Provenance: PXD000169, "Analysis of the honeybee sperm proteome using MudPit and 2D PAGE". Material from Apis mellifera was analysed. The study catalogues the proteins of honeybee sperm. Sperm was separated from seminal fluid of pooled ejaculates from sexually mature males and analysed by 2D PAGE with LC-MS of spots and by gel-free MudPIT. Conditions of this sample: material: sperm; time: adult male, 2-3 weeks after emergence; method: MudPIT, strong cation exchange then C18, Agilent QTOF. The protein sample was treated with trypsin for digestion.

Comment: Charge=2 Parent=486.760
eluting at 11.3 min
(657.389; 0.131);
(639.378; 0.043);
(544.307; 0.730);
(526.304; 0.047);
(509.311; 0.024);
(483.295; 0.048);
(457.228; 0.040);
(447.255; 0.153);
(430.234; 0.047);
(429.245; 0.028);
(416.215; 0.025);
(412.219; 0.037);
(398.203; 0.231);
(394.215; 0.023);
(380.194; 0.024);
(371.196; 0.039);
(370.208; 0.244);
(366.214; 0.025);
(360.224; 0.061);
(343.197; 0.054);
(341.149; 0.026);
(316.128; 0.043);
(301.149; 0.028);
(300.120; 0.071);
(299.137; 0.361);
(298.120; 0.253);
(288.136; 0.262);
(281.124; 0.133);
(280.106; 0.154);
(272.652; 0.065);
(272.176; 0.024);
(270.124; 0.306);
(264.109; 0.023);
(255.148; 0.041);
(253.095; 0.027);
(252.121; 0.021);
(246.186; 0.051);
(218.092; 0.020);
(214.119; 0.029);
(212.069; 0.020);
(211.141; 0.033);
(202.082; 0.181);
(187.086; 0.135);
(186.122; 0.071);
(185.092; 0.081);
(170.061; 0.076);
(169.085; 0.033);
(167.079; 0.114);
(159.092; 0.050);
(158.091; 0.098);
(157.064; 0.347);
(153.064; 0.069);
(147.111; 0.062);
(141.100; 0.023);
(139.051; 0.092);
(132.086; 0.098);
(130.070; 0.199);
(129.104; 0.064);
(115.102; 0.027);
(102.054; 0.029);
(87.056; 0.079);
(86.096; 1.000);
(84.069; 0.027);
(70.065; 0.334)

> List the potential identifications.
EWIPSNVK [99%]

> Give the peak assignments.
70.065 [immonium P]; 86.096 [immonium L/I]; 87.056 [immonium N]; 102.054 [a1]; 129.104 [y1-H2O]; 147.111 [y1]; 159.092 [immonium W]; 167.079 [int. PS-H2O]; 185.092 [int. PS]; 186.122 [int. NV-CO]; 202.082 [int. SN]; 211.141 [int. IP]; 214.119 [int. NV]; 272.652 [y5(2+)]; 281.124 [int. PSN-H2O]; 288.136 [a2]; 298.120 [b2-H2O]; 299.137 [int. PSN]; 301.149 [int. SNV]; 316.128 [b2]; 343.197 [y3-NH3]; 360.224 [y3]; 398.203 [int. PSNV]; 412.219 [int. IPSN]; 429.245 [y4-H2O]; 430.234 [y4-NH3]; 447.255 [y4]; 526.304 [y5-H2O]; 544.307 [y5]; 639.378 [y6-H2O]; 657.389 [y6]

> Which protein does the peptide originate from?
Tubulin beta chain (LOC410559, A0A7M7MTG4), residues 365 to 372.

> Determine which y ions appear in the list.
y1, y3, y4, y5 and y6.

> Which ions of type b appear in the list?
b2.